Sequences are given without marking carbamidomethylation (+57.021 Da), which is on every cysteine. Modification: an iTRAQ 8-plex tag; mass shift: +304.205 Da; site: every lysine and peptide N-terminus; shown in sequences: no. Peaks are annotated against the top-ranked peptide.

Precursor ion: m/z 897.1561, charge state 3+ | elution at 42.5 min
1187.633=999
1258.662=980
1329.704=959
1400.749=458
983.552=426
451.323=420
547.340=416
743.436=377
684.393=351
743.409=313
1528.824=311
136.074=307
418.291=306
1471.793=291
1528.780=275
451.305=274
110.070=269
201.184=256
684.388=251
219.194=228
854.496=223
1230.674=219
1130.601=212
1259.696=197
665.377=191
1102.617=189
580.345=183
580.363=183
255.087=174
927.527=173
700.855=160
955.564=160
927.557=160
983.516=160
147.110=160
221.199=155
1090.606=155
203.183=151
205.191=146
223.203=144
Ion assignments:
451.323,y1 +K
580.363,y2 +E
743.436,y3 +Y
927.557,y5 +AL
1090.606,y6 +Y
418.291,b1 +L
547.340,b2 +E
684.393,b3 +H
854.496,b5 +LG
983.552,b6 +E
1130.601,b7 +F
1187.633,b8 +G
1258.662,b9 +A
1329.704,b10 +A
1400.749,b11 +A
1471.793,b12 +A
1528.824,b13 +G
743.409,y12-NH3++
1102.617,a7
1230.674,a9
110.070,imm(H)
136.074,imm(Y)
Suggested sequence: LEHLGEFGAAAAGAYALYEK (99%)
Molecular formula: C110[13C]14H189N29[15N]2O35 | Mass error: +3.4 ppm | Explained intensity: 71% | Stretches of unproven order: L4-G5, A16-L17

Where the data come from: Organism of origin: Arachis hypogaea. Conditions of this sample: run type: fraction series; material: shell; extract: high-pH reversed-phase peptide fraction; itraq channels: mixed treatment conditions. Proteolysis was carried out with trypsin. These spectra were measured on TripleTOF 5600.